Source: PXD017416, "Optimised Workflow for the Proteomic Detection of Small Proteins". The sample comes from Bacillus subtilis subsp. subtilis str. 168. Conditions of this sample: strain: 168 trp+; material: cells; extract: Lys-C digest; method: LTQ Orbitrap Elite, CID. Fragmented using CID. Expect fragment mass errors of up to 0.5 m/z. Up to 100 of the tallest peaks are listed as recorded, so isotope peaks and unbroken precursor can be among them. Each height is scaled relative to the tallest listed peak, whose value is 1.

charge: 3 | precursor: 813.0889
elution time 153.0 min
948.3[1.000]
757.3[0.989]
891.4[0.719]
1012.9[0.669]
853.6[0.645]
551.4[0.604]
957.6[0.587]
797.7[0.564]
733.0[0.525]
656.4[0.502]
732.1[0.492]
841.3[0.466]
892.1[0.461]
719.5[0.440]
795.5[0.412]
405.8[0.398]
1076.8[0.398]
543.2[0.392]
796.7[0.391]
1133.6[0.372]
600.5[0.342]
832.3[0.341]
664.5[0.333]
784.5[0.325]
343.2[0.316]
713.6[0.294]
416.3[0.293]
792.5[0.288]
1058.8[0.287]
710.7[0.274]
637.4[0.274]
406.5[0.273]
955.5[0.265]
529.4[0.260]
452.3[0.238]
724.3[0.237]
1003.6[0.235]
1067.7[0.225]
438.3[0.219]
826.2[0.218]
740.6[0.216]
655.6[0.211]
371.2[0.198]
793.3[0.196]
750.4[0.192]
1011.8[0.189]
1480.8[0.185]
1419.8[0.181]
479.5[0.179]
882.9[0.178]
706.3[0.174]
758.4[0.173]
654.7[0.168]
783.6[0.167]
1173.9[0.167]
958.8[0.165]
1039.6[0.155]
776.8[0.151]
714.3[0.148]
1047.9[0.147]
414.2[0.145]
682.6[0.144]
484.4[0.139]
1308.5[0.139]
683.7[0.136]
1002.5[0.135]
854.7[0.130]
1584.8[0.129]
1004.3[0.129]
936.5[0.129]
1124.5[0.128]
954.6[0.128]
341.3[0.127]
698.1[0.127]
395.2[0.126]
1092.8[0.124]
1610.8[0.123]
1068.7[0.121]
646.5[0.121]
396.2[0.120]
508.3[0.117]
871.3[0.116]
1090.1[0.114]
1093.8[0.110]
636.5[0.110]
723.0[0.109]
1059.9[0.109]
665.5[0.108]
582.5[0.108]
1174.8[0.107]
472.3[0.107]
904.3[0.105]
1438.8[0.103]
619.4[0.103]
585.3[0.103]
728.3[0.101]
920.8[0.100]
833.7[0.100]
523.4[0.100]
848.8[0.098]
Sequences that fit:
* (+43.01)-ELGAELTSEYQDTFPLAIGVLK: 0.90
PTMs: carbamylation on the N-terminus
Molecular formula: C110H173N25O37
Precursor error: +1.0 ppm
Share of listed intensity explained: 45%
Bonds covered: 16 of 21
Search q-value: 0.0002
Source protein: Hypoxanthine-guanine phosphoribosyltransferase (hprT, P37472)
Species: Bacillus subtilis
Interpreted peaks: 341.3 (y3-H2O), 343.2 (b3), 405.8 (y8++), 414.2 (b4), 416.3 (y4), 479.5 (y9++), 529.4 (y5), 543.2 (b5), 600.5 (y6), 656.4 (b6), 713.6 (y7), 732.1 (b13-H2O++), 733.0 (y13++), 757.3 (b7), 758.4 (b7 M+1), 797.7 (y14++), 841.3 (y15++), 891.4 (y16++), 948.3 (y17++), 957.6 (y9), 958.8 (y9 M+1), 1002.5 (b18-H2O++), 1011.8 (b18++), 1012.9 (y18++), 1058.8 (y10), 1059.9 (y10 M+1), 1076.8 (y20++), 1133.6 (y21++)